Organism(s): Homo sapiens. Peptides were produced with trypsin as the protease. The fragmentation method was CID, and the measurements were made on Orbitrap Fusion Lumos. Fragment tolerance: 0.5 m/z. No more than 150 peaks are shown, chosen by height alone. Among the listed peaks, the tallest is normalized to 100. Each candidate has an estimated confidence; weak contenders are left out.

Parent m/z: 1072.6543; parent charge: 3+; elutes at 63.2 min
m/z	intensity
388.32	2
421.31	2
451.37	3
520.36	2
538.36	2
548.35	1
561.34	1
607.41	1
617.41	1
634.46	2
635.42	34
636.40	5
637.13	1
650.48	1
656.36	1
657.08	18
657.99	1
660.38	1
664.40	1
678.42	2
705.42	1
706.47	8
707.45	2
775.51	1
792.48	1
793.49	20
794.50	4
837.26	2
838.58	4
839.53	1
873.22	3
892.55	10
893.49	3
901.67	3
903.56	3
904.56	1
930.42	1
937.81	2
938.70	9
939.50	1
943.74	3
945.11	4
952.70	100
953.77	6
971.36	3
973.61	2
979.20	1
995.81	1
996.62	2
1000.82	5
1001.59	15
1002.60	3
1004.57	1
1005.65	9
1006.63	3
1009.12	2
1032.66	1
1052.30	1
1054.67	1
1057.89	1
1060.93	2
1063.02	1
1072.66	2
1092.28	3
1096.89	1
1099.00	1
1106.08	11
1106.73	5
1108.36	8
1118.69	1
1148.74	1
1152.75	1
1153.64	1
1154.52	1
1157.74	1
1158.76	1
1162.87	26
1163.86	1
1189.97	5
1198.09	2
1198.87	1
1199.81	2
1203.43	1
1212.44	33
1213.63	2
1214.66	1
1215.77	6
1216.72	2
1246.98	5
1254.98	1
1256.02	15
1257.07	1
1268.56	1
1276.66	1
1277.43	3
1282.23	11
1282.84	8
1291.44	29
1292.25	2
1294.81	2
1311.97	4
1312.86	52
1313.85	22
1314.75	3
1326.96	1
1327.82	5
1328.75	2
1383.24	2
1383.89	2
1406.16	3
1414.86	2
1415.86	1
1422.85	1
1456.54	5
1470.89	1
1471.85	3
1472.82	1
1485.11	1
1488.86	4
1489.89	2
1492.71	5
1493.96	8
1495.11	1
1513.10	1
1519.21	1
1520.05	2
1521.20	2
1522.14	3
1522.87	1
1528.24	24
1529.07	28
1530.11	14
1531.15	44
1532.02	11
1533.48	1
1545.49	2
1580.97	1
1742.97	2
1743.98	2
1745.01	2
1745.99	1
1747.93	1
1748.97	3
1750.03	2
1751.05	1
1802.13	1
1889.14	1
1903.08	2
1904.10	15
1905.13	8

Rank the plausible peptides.
(+304.21)-TK(+304.21)YPTQSGK(+304.21)PPLLVSAPSK(+304.21)
Estimated probability: 0.99

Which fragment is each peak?
451.37: y1, 635.42: y3, 636.40: y3 13C, 657.08: y10(2+), 706.47: y4, 707.45: y4 13C, 793.49: y5, 794.50: y5 13C, 838.58: b2, 839.53: b2 13C, 873.22: y11(2+), 892.55: y6, 893.49: y6 13C, 901.67: y12(2+), 943.74: b9-H2O(2+), 945.11: y13(2+), 952.70: b9(2+), 1001.59: b3, 1002.60: b3 13C, 1005.65: y7, 1006.63: y7 13C, 1106.08: b12(2+), 1108.36: y16(2+), 1162.87: b13(2+), 1189.97: y17(2+), 1199.81: b5, 1212.44: b14(2+), 1215.77: y9, 1216.72: y9 13C, 1256.02: b15(2+), 1282.23: b16-H2O(2+), 1291.44: b16(2+), 1312.86: y10, 1313.85: y10 13C, 1327.82: b6, 1328.75: b6 13C, 1406.16: y18(2+), 1414.86: b7, 1415.86: b7 13C, 1471.85: b8, 1472.82: b8 13C, 1904.10: b9, 1905.13: b9 13C